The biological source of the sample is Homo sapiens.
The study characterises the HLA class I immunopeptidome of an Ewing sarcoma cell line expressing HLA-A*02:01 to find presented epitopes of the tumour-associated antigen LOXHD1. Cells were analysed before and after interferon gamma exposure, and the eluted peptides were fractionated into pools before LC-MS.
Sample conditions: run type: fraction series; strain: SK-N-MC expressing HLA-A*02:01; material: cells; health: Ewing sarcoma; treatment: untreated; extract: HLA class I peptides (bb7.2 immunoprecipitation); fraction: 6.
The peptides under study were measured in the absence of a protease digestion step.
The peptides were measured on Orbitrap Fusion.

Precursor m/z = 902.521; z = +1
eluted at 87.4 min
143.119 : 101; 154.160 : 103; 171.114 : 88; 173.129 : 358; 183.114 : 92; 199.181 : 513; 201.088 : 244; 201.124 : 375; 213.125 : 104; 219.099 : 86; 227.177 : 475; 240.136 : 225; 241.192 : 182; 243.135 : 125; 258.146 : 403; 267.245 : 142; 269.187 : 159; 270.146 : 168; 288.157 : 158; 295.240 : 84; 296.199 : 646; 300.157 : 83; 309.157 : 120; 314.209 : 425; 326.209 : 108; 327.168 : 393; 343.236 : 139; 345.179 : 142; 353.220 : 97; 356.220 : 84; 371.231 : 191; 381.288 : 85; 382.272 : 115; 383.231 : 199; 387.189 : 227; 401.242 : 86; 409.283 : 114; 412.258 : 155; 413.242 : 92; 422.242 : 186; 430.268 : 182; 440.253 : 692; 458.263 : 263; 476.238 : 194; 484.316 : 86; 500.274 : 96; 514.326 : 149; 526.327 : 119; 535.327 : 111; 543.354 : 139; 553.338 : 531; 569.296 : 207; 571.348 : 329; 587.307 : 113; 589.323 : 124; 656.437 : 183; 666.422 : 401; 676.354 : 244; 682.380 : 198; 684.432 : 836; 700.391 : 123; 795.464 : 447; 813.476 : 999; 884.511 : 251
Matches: {"LSLSGLLEA": "85%", "LLSLSGLEA": "5%"}
The fragments do not clearly separate these candidates.
Modifications: none
Elemental formula: C40H71N9O14
Theoretical neutral mass: 901.5120 Da
Intensity explained: 67%
Cleavages seen: 7 of 8
Precursor neutral mass: 901.514 Da
Order taken from the database: L1-S2
Interpreted peaks, taking the likeliest candidate:
143.119 : 101 [int GL-CO]; 154.160 : 103 [?]; 171.114 : 88 [int GL]; 173.129 : 358 [a2+]; 183.114 : 92 [?]; 199.181 : 513 [int LL-CO]; 201.088 : 244 [y2-H2O+]; 201.124 : 375 [b2+]; 213.125 : 104 [?]; 219.099 : 86 [y2+]; 227.177 : 475 [int LL]; 240.136 : 225 [int LSG-H2O]; 241.192 : 182 [?]; 243.135 : 125 [int LE]; 258.146 : 403 [int LSG]; 267.245 : 142 [?]; 269.187 : 159 [?]; 270.146 : 168 [int SLS-H2O]; 288.157 : 158 [int SLS]; 295.240 : 84 [?]; 296.199 : 646 [?]; 300.157 : 83 [?]; 309.157 : 120 [?]; 314.209 : 425 [b3+]; 326.209 : 108 [?]; 327.168 : 393 [?]; 343.236 : 139 [?]; 345.179 : 142 [int SLSG]; 353.220 : 97 [?]; 356.220 : 84 [int LLE]; 371.231 : 191 [int LSGL]; 381.288 : 85 [?]; 382.272 : 115 [?]; 383.231 : 199 [b4-H2O+]; 387.189 : 227 [?]; 401.242 : 86 [b4+]; 409.283 : 114 [?]; 412.258 : 155 [?]; 413.242 : 92 [int GLLE]; 422.242 : 186 [?]; 430.268 : 182 [a5+]; 440.253 : 692 [b5-H2O+]; 458.263 : 263 [b5+]; 476.238 : 194 [?]; 484.316 : 86 [?]; 500.274 : 96 [?]; 514.326 : 149 [?]; 526.327 : 119 [?]; 535.327 : 111 [?]; 543.354 : 139 [a6+]; 553.338 : 531 [b6-H2O+]; 569.296 : 207 [?]; 571.348 : 329 [b6+]; 587.307 : 113 [?]; 589.323 : 124 [y6+]; 656.437 : 183 [a7+]; 666.422 : 401 [b7-H2O+]; 676.354 : 244 [?]; 682.380 : 198 [?]; 684.432 : 836 [b7+]; 700.391 : 123 [?]; 795.464 : 447 [b8-H2O+]; 813.476 : 999 [b8+]; 884.511 : 251 [p-H2O+]